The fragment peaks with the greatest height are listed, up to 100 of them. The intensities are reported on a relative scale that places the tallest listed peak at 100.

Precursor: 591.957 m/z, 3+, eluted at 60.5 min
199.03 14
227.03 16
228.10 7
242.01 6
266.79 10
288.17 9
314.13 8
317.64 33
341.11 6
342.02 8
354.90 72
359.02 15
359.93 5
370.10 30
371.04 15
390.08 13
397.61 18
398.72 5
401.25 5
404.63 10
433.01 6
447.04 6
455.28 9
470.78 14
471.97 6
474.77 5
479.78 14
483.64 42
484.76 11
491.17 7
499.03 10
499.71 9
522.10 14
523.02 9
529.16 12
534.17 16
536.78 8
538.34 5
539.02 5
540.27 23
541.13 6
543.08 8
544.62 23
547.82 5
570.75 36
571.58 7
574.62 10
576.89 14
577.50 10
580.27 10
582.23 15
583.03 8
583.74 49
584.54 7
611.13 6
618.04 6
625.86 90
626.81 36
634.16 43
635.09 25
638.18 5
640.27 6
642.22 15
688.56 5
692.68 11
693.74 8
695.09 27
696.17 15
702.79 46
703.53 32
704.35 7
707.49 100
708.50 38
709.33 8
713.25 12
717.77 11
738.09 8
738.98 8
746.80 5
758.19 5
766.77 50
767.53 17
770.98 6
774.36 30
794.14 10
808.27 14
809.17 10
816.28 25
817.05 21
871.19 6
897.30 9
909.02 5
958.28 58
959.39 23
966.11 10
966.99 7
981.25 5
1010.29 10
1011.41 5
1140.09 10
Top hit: AAVGAPDILGDC(cam)PFSQR (very strong)
Chemical formula: C76H120N22O25S
Calculated monoisotopic mass: 1772.8516 Da
Share of listed intensity explained: 30%
Order not fixed by the main ion series: G4-A5, P6-D7, P13-F14, S15-R17
Assignments:
mz,ion
242.01,b3+
317.64,y5++
370.10,b5+
390.08,y3+
397.61,y6++
404.63,b9++
455.28,y7++
483.64,y8++
540.27,y9++
570.75,b12++
582.23,b7+
634.16,y5+
692.68,b14++
695.09,b8+
696.17,b8+ isotope
702.79,y12++
766.77,y14++
794.14,y6+
808.27,b9+
816.28,y15++
966.11,y8+
966.99,y8+ isotope

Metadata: Proteolysis: trypsin. The data were collected using CID fragmentation. Fragment masses are of low resolution, good to about 0.5 m/z.